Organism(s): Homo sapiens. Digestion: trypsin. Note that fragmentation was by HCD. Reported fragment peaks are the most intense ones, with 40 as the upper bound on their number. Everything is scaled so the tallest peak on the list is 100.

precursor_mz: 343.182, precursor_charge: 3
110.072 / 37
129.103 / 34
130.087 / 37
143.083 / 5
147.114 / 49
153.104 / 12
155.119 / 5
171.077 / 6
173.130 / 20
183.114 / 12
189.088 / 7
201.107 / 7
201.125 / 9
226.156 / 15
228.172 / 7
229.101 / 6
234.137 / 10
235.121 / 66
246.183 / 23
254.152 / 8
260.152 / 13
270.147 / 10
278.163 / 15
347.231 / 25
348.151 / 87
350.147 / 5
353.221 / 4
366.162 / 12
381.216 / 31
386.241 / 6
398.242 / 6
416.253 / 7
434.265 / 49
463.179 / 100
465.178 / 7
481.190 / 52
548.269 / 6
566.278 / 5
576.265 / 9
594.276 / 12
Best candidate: HPMDLSTVK, confident, 99%
PTMs: none
Formula: C44H74N12O14S
Calculated monoisotopic mass: 1026.5168 Da
Order not fixed by the main ion series: H1-P2
Peak identities: y1 147.11; y2 246.18; y3 347.23; y4 434.27; b2 235.12; b3 366.16; b4 481.19; b5 594.28; y1-H2O 129.10; y1-NH3 130.09; y2-H2O 228.17; y4-H2O 416.25; b3-H2O 348.15; b4-H2O 463.18; b5-H2O 576.27; a5 566.28; int. ST-H2O 171.08; int. LS-CO 173.13; int. LS-H2O 183.11; int. ST 189.09; int. PM-CO 201.11; int. LS 201.13; int. PM 229.10; imm. H 110.07